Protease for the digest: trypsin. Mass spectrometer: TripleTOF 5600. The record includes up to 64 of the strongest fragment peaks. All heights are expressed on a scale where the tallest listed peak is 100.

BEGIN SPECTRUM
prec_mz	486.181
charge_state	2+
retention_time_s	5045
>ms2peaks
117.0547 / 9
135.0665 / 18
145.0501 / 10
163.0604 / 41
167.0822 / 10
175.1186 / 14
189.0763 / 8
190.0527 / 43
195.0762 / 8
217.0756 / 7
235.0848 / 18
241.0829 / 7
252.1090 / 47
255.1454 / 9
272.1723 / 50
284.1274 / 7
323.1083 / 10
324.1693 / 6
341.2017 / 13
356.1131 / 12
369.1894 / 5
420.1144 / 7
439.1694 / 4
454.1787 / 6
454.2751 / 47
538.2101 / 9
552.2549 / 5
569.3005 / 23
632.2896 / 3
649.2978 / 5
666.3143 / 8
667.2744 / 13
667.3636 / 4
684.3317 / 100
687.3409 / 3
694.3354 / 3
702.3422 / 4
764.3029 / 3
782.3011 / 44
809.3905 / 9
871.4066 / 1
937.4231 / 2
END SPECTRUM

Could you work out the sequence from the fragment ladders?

The precursor's neutral mass is 970.347 Da, given m/z 486.181 and charge 2+.

y ions in order from the C-terminus, measured from water plus a proton (19.018):
y1 175.1186: +156.1008 = R
y2 272.1723: +97.0537 = P
y3 439.1694: +166.9971 = S(+79.97)
y4 552.2549: +113.0855 = L/I
y5 667.2744: +115.0195 = D
y6 782.3011: +115.0267 = D
The gap from the last y ion to the whole peptide (MH+) is 189.05, which corresponds to M(+15.99) with the terminal +42.01

b ladder as read from the N-terminus, with a proton (1.007) as the base:
b1 190.0527: +189.0454 = M(+15.99) with the terminal +42.01
b3 420.1144: +230.0617 = maybe D + D

So the match is (+42.01)-M(+15.99)DDLS(+79.97)PR, and its mass works out to 970.347 Da. These steps cannot tell L from I.

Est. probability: 99%
Fragment ions: y1+ at 175.1186 | b1+ at 190.0527 | b2-CH4SO+ at 241.0829 | y2-NH3+ at 255.1454 | y2+ at 272.1723 | b3+ at 420.1144 | y3+ at 439.1694 | parent-CH4SO++ at 454.1787 | y4-H3PO4+ at 454.2751 | y4+ at 552.2549 | y5-H3PO4+ at 569.3005 | y5+ at 667.2744 | y6-H3PO4+ at 684.3317 | y6-H2O+ at 764.3029 | y6+ at 782.3011